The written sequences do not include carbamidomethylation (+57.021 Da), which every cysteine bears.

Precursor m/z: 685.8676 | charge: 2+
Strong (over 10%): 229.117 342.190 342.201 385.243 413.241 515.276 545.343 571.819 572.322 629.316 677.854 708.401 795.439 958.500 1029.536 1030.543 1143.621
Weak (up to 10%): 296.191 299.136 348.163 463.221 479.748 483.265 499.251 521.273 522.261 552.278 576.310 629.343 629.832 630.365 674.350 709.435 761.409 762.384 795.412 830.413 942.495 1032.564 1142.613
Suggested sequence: LDLAYSYLERK, probability 99%
Mods: none
Elemental formula: C63H99N15O19
Intensity explained: 72%
Bonds covered: 7 of 10
Residues whose order the peaks leave open: L8-K11
What each peak is: b_2 = 229.117 | b_3 = 342.201 | a_4 = 385.243 | b_4 = 413.241 | DLAY internal = 463.221 | y_7++ = 479.748 | y_8++ = 515.276 | y_4 = 545.343 | y_9++ = 571.819 | b_5 = 576.310 | y_10++ = 629.316 | y_5 = 708.401 | y_6 = 795.439 | y_7 = 958.500 | y_8 = 1029.536 | y_8 isotope = 1030.543 | y_9 = 1142.613

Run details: Source species: Flavobacterium johnsoniae. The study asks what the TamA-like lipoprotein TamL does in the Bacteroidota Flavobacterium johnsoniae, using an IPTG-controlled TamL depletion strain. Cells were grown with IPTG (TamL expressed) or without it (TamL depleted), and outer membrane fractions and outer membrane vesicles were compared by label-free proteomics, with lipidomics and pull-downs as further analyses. The sample: medium: CYE medium. The digesting enzyme was trypsin. Spectra from timsTOF Pro.